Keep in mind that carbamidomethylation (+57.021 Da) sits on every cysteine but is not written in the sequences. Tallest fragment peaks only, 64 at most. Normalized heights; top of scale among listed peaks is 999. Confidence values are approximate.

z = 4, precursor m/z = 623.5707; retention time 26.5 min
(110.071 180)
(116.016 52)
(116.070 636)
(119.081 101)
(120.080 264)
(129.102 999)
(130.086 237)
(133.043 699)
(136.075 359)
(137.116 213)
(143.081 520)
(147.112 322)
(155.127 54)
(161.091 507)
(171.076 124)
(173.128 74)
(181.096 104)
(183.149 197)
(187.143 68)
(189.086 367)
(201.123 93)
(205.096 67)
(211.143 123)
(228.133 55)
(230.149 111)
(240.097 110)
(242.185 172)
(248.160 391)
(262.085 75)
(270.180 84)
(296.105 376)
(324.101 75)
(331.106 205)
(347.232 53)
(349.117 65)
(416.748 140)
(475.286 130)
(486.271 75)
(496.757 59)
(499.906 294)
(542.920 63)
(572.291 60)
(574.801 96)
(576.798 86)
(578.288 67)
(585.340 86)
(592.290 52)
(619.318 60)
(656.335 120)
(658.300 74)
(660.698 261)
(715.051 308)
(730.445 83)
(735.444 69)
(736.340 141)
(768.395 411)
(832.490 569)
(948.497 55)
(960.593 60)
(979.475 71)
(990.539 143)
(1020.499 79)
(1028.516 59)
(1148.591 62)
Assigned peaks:
147.112: y1 +K
248.160: y2 +T
347.232: y3 +V
475.286: y5 +GA
735.444: y7 +LF
832.490: y8 +P
416.748: y8++
960.593: y9 +K
990.539: y18++
660.698: y18+++
715.051: y19+++ +Y
768.395: y20+++ +C
189.086: b2 +ST
349.117: b3 +C
129.102: y1-H2O
130.086: y1-NH3
230.149: y2-H2O
116.070: y2-NH3++
201.123: y4-NH3++
171.076: b2-H2O
331.106: b3-H2O
161.091: a2
619.318: precursor-NH3++++
183.149: internal-PL-CO
205.096: internal-FG
211.143: internal-PL
228.133: internal-GAV
242.185: internal-IK
262.085: internal-TC
296.105: internal-CY-CO
324.101: internal-CY
486.271: internal-PLFGA
585.340: internal-PLFGAV
120.080: immonium F
133.043: immonium C(cam)
136.075: immonium Y
Interpretation: STCYGGYKRGQCIKPLFGAVTK
Conf.: 90%
Modified residues: only the fixed ones; Theoretical neutral mass: 2490.2512 Da; Intensity explained: 74%; Cleavages seen: 10 of 21; Protein match: Fibrillin-1 (FBN1, P35555); Taxon: Homo sapiens; Measured neutral mass: 2490.254 Da

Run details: Species: Homo sapiens. Sample details: material: primary proximal tubular epithelial cells; method: SILAC spike-in (heavy reference), Q Exactive. How were the ions fragmented? By HCD.